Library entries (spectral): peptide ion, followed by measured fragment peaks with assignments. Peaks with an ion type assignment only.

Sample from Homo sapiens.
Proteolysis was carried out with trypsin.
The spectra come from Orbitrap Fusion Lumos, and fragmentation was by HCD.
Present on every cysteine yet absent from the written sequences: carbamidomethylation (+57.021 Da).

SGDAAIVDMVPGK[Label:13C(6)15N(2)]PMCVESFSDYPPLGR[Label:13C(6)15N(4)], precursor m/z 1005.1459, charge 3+
136.075	6	Y immonium
185.127	7	y1
194.137	7	int(GK[Label:13C(6)15N(2)])
242.150	6	y2
247.075	5	int(DM)
260.087	22	b3
291.191	46	int(PGK[Label:13C(6)15N(2)])
303.129	5	a4
313.114	8	b4-H2O
331.125	13	b4
346.143	11	int(VDM)
374.167	7	a5
384.152	22	b5-H2O
389.133	5	int(PMC)
402.162	49	b5
452.284	7	y4
487.251	9	a6
497.239	6	b6-H2O
515.247	28	b6
549.339	44	y5
614.317	7	b7
712.403	47	y6
729.338	9	b8
827.426	8	y7
860.390	9	b9
882.906	8	y15 2+
914.459	17	y8
941.452	5	b10-H2O
950.955	11	y16 2+
959.463	7	b10
1018.996	6	y18-H2O 2+
1027.996	100	y18 2+
1061.528	12	y9
1077.527	12	y19 2+
1143.047	11	y20 2+
1148.564	18	y10
1200.558	17	y21 2+
1250.095	20	y22 2+
1277.605	17	y11
1306.627	8	y23 2+
1376.679	7	y12
1536.718	7	y13
1667.728	5	y14
1764.798	46	y15
Posterior probability: 0.99

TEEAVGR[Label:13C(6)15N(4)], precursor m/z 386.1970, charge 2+
185.127	37	y1
203.102	58	a2
213.087	6	b2-H2O
225.124	3	y2-NH3
228.134	3	int(AVG)
231.098	18	b2
241.082	3	int(EE-H2O)
259.093	3	int(EE)
412.255	36	y4
523.288	19	y5-H2O
541.299	100	y5
652.331	13	y6-H2O
670.342	35	y6
Posterior probability: 0.98

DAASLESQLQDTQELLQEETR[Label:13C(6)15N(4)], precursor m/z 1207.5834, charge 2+
159.076	11	a2
187.072	15	b2
201.122	10	int(SL)
258.108	16	b3
286.175	35	y2
327.130	48	b4-H2O
330.167	16	int(SLE)
345.140	29	b4
415.217	22	y3
440.214	40	b5-H2O
458.227	25	b5
544.262	40	y4
569.261	19	b6-H2O
587.268	22	b6
656.291	11	b7-H2O
672.321	68	y5
674.306	11	b7
784.352	11	b8-H2O
785.405	70	y6
898.487	48	y7
915.453	11	b9
1027.524	44	y8
1155.596	27	y9
1256.638	70	y10
1371.662	82	y11
1482.707	34	y12-NH3
1499.720	100	y12
1612.804	66	y13
1723.820	15	y14-NH3
1827.902	55	y15
Posterior probability: 0.99

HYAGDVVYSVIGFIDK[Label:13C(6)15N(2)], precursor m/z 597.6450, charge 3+
110.071	4	H immonium
120.080	9	F immonium
136.075	74	Y immonium
137.116	4	y1-H2O
155.126	7	y1
177.102	4	int(GF-CO)
205.097	5	int(GF)
223.108	7	int(YS-CO)
233.092	13	int(YS-H2O)
251.102	8	int(YS)
270.154	24	y2
273.135	6	a2
301.130	17	b2
318.182	10	int(IGF)
354.156	4	b3-H2O
371.680	8	b7 2+
383.238	17	y3
417.252	3	int(VIGF)
487.722	6	b9-H2O 2+
526.206	6	b5-H2O
530.307	11	y4
544.217	35	b5
587.330	61	y5
615.291	18	a6
625.272	5	b6-H2O
643.286	100	b6
700.414	62	y6
714.360	12	a7
742.355	76	b7
799.484	24	y7
886.515	47	y8
905.417	6	b8
974.442	21	b9-H2O
992.453	8	b9
1031.569	5	y9-H2O
1049.581	32	y9
1073.508	5	b10-H2O
1091.519	5	b10
Posterior probability: 0.99